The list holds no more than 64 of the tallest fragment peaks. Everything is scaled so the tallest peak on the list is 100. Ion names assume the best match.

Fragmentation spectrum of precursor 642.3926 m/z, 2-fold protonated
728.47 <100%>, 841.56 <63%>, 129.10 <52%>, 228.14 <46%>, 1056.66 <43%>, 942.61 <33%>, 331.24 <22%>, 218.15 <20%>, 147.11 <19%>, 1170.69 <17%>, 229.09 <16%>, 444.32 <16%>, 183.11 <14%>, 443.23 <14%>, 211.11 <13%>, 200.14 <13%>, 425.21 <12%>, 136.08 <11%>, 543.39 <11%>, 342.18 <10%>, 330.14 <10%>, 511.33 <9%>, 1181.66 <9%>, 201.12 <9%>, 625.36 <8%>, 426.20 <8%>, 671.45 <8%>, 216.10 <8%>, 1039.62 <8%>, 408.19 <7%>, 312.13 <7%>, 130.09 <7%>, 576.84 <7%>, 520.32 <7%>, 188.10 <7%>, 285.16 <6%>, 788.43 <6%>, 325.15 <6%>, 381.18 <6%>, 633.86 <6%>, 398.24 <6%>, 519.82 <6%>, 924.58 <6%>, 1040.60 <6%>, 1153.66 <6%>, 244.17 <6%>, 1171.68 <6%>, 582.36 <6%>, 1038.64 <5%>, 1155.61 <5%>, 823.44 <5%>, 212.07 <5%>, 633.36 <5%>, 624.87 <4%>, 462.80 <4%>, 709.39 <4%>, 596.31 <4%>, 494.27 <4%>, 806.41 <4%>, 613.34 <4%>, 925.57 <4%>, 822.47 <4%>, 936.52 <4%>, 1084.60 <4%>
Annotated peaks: 147.11 (y1 +K), 218.15 (y2 +A), 331.24 (y3 +L), 444.32 (y4 +L), 543.39 (y5 +V), 671.45 (y6 +Q), 728.47 (y7 +G), 841.56 (y8 +L), 942.61 (y9 +T), 1056.66 (y10 +N), 1170.69 (y11 +N), 228.14 (b2 +IN), 342.18 (b3 +N), 443.23 (b4 +T), 613.34 (b6 +LG), 129.10 (y1-H2O), 130.09 (y1-NH3), 201.12 (y2-NH3), 462.80 (y9-H2O++), 1038.64 (y10-H2O), 1039.62 (y10-NH3), 519.82 (y10-H2O++), 1153.66 (y11-NH3), 576.84 (y11-H2O++), 211.11 (b2-NH3), 325.15 (b3-NH3), 425.21 (b4-H2O), 426.20 (b4-NH3), 596.31 (b6-NH3), 823.44 (b8-NH3), 936.52 (b9-NH3), 200.14 (a2), 188.10 (internal NT-CO), 216.10 (internal NT), 229.09 (internal NN), 285.16 (internal GQV), 330.14 (internal NNT), 398.24 (internal LGQV), 520.32 (y10-H2O++ isotope)
Suggested sequence: INNTLGQVLLAK
Est. probability: 0.99
Next best: none close
Molecular formula: C57H102N16O17 | Calculated monoisotopic mass: 1282.7609 Da | Cleavages seen: 11 of 11 | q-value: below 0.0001 | Protein: Tryptophan synthase beta chain (trpB, A0A8S0VXM0) | Position in protein: 132-143 | Species: Acididesulfobacillus acetoxydans

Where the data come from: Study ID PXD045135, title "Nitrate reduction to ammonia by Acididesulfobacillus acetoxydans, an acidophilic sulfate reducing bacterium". Biological source: Acididesulfobacillus acetoxydans. Sample details: strain: DSM 29876; material: cells; medium: anoxic basal medium with glycerol and yeast extract; time: mid-exponential phase; treatment: sulfate as electron acceptor (20 mM sulfate). Digestion: trypsin. Acquired on Orbitrap Exploris 480 with HCD.